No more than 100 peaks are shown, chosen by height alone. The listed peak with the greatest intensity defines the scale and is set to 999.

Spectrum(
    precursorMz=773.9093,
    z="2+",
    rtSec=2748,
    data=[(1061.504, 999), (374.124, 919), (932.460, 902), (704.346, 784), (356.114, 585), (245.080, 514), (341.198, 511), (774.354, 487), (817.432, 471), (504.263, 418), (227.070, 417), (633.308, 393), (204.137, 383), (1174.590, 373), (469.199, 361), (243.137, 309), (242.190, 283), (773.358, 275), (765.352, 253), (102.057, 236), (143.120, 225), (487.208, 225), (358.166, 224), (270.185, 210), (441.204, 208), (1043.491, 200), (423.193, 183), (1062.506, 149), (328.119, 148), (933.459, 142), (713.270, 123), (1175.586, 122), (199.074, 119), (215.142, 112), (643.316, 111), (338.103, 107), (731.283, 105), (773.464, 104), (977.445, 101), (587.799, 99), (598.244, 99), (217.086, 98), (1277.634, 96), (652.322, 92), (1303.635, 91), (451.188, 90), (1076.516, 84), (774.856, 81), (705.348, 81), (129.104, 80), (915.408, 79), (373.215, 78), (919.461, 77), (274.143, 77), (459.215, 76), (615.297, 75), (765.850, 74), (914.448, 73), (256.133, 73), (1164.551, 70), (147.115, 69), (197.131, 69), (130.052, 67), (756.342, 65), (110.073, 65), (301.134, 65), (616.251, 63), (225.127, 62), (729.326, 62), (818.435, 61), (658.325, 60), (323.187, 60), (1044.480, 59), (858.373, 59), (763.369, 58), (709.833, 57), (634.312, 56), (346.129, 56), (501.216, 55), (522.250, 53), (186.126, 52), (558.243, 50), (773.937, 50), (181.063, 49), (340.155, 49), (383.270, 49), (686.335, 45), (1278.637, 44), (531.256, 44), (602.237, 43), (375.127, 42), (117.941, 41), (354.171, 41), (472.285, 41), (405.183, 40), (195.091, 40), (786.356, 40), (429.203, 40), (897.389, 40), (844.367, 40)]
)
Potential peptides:
1. [Carbamidomethyl]-IVINMGVGDATSNAK, 35%
2. anything else, 65%
Precursor neutral mass: 1545.804 Da
Fragment matches: 129.104 = y(1)-H2O, 143.120 = a(1), 147.115 = y(1), 242.190 = a(2), 270.185 = b(2), 383.270 = b(3), 763.369 = y(8), 919.461 = y(10), 1164.551 = y(12), 1277.634 = y(13), 1278.637 = y(13) M+1

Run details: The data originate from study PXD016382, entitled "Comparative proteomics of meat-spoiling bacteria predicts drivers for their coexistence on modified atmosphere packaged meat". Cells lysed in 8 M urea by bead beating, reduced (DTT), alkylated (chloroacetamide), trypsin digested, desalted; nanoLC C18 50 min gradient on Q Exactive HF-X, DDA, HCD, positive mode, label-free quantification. Enzyme: trypsin. Instrument: Q Exactive HF-X, HCD.